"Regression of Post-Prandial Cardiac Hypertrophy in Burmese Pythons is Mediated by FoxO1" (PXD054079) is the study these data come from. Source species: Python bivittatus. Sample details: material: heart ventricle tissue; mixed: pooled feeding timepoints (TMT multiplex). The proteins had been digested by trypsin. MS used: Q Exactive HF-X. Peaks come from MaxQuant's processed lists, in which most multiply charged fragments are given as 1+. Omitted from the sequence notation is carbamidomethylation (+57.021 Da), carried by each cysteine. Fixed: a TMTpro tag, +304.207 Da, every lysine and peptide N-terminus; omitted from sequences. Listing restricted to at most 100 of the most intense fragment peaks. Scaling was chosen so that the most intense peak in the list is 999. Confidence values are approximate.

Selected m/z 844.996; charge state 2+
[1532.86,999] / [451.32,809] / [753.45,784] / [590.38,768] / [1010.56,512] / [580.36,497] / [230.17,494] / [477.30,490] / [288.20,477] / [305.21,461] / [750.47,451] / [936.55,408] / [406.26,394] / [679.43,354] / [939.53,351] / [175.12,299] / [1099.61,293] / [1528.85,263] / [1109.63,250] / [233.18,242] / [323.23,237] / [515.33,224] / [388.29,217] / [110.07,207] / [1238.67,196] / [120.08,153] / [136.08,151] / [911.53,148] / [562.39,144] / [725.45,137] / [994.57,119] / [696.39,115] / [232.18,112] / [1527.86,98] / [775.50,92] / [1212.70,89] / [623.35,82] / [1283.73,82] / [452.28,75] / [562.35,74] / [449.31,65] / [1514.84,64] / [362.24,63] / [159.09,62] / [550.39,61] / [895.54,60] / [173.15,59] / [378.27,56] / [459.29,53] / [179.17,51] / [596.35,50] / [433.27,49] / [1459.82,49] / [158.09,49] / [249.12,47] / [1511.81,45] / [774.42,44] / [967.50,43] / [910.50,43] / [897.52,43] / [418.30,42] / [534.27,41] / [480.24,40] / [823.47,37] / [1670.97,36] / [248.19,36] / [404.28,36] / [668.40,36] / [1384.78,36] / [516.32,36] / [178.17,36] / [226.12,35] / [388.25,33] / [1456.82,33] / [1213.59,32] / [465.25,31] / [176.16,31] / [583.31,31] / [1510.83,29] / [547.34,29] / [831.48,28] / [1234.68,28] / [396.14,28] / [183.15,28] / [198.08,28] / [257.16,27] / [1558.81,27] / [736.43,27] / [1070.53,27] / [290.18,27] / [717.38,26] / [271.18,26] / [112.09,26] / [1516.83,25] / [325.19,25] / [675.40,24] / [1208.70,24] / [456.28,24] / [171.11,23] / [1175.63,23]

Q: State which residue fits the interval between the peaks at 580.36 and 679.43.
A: Difference 99.07, in line with valine (V) (residue mass 99.07).

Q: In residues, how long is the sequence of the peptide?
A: Its length is 9 residues.

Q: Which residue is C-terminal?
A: Lysine, written K.

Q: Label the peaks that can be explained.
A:
immonium Y	136.08
immonium W	159.09
internal-AV	171.11
cleaved tag	305.21
a1	378.27
b1	406.26
a2	449.31
y1	451.32
b2-H2O	459.29
b2	477.30
internal-ALYW	534.27
y2-H2O	562.35
a3	562.39
y2	580.36
b3	590.38
y3	679.43
a4	725.45
y4	750.47
b4	753.45
a5	911.53
y5	936.55
b5	939.53
b6	1010.56
y6	1099.61
b7	1109.63
y7	1212.70
b8	1238.67
y8	1283.73

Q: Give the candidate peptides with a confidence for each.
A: TALYWAVEK (firm)

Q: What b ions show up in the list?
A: b1, b2, b3, b4, b5, b6, b7 and b8.

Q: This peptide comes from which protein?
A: Kinase D-interacting substrate of 220 kDa (KIDINS220, A0A9F2QYR9), residues 305 to 313.